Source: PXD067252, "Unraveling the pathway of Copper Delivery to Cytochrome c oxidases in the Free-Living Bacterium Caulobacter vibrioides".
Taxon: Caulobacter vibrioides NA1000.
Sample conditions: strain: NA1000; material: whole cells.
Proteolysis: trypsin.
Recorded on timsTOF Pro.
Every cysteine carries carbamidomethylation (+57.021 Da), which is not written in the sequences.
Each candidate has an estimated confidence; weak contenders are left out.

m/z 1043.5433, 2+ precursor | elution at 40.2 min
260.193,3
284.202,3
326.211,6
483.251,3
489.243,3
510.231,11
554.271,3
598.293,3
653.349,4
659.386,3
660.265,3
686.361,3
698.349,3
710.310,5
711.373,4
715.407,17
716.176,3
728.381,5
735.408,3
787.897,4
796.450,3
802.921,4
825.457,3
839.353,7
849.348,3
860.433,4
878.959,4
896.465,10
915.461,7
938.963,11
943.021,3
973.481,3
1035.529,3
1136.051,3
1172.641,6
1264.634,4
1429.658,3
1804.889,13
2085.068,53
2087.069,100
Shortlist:
* LVTVEEGWGPM[Oxidation]GVGAEIVAR, low, 60%
Precursor neutral mass: 2085.072 Da
Identified fragments:
260.193,3 ?
284.202,3 ?
326.211,6 ?
483.251,3 ?
489.243,3 ?
510.231,11 ?
554.271,3 ?
598.293,3 ?
653.349,4 b6-H2O
659.386,3 ?
660.265,3 ?
686.361,3 ?
698.349,3 ?
710.310,5 ?
711.373,4 ?
715.407,17 y7
716.176,3 ?
728.381,5 b7
735.408,3 ?
787.897,4 ?
796.450,3 ?
802.921,4 ?
825.457,3 ?
839.353,7 ?
849.348,3 ?
860.433,4 ?
878.959,4 ?
896.465,10 b8-H2O
915.461,7 ?
938.963,11 ?
943.021,3 ?
973.481,3 ?
1035.529,3 ?
1136.051,3 ?
1172.641,6 ?
1264.634,4 ?
1429.658,3 ?
1804.889,13 ?
2085.068,53 ?
2087.069,100 ?